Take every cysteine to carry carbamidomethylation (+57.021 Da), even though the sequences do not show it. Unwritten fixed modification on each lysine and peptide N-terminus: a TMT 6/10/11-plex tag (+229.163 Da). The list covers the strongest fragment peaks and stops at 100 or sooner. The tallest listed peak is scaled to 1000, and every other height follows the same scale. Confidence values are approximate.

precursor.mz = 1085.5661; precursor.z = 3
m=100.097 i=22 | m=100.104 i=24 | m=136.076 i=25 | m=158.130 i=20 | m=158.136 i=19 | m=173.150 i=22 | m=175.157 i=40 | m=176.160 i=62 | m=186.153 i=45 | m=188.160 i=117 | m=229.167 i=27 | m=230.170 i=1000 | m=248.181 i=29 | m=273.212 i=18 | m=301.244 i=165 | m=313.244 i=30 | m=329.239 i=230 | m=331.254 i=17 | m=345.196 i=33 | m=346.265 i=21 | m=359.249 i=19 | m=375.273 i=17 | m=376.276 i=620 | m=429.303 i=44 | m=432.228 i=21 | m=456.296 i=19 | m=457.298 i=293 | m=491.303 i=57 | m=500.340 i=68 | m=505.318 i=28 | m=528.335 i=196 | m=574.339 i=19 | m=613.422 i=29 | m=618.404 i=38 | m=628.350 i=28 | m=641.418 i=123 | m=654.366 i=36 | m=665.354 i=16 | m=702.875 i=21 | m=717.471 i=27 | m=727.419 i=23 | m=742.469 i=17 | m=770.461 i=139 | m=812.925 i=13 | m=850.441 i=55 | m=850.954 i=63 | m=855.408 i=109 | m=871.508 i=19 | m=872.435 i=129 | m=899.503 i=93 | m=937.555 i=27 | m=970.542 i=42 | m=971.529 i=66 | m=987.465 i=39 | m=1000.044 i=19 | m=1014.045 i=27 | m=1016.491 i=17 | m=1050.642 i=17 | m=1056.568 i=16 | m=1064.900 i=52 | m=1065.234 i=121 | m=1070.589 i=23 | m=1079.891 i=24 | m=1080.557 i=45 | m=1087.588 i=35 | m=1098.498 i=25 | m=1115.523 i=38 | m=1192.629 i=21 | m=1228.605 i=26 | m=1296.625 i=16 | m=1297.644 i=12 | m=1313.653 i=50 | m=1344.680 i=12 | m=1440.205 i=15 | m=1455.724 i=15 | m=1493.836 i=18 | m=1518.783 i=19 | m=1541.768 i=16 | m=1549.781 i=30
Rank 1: VQALEEANNDLENKIQDW(+31.99)YDK
ID confidence: 90%
Elemental formula: C134[13C]12H227N32[15N]3O48
Protein: Keratin, type I cytoskeletal 9 (KRT9, P35527)
Protein positions: 171-191
Taxon: Homo sapiens
Residues the ladder does not order: N8-D10, L11-K14
Ion assignments: y1 at 376.28; y2 at 491.30; y3 at 654.37; y4 at 872.44; y5 at 987.47; y6 at 1115.52; y7 at 1228.61; y11 2+ at 971.53; b1 at 329.24; b2 at 457.30; b3 at 528.34; b4 at 641.42; b5 at 770.46; b6 at 899.50; b7 at 970.54; b10 at 1313.65; b14 2+ at 1014.05; b15 2+ at 1070.59; b20 2+ at 1440.21; y1-NH3 at 359.25; y4-NH3 at 855.41; y6-NH3 at 1098.50; b10-NH3 at 1296.63; a1 at 301.24; a2 at 429.30; a3 at 500.34; a4 at 613.42; a5 at 742.47; a6 at 871.51; p-NH3 3+ at 1079.89; Y immonium at 136.08; cleaved tag at 230.17

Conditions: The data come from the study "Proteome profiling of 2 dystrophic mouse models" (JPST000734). The analysed material came from Mus musculus. Sample details: strain: C57BL/6 background; material: tibialis anterior muscle; health: mixed: healthy and Duchenne muscular dystrophy models; time: 16 weeks of age; multiplexed genotypes: wild type, mdx, mdx52 (3 mice each); fraction: IEF fraction 23. Enzyme used for proteolysis: trypsin. The peptide ions were fragmented by HCD; the mass spectrometer was Q Exactive.